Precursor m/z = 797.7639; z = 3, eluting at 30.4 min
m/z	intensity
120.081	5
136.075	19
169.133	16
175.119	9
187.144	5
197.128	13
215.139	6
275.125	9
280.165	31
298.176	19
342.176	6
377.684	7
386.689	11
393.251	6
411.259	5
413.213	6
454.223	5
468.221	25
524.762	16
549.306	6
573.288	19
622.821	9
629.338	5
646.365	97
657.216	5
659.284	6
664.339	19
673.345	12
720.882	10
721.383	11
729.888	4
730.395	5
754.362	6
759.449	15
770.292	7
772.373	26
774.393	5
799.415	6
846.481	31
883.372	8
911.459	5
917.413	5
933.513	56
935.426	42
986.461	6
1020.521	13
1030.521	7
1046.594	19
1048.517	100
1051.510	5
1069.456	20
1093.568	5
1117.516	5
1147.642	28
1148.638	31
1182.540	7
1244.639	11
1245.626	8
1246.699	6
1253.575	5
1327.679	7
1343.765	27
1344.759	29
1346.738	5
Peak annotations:
y1	175.119
y5	646.365
y6	759.449
y7	846.481
y8	933.513
y9	1046.594
y10	1147.642
y12	1343.765
b2	275.125
b6	659.284
b7	772.373
b7++	386.689
b8	935.426
b8++	468.221
b9	1048.517
b9++	524.762
b10++	573.288
b11	1244.639
b11++	622.821
b12++	673.345
b13++	729.888
y5-NH3	629.338
b7-H2O	754.362
b7-H2O++	377.684
b12-H2O	1327.679
b12-H2O++	664.339
b13-H2O++	720.882
a9	1020.521
int PV-CO	169.133
int TL-CO	187.144
int PV	197.128
int TL	215.139
int PVT-H2O	280.165
int PVT	298.176
int LPVT	411.259
imm F	120.081
imm Y	136.075
b13-H2O++ iso1	721.383
b13++ iso1	730.395
y10 iso1	1148.638
y12 iso1	1344.759
Possible sequences:
1) HHGPQ[+0.9840]TLYLPVTLSSIPVFQR (confidence 99%)
Modified residues: deamidation on Q5 | Precursor error: -2.0 ppm | Cleavages seen: 13 of 20 | Protein match: Neutral alpha-glucosidase AB (GANAB, Q14697) | Position in protein: 785-805 | Species: Homo sapiens | Observed mass: 2390.270 Da

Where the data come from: The origin of the sample is Homo sapiens. Recorded for this sample: run type: fraction series; strain: HEK293; material: cells; fraction: 22. Digestion protease: trypsin. The technique used to fragment the peptides was HCD.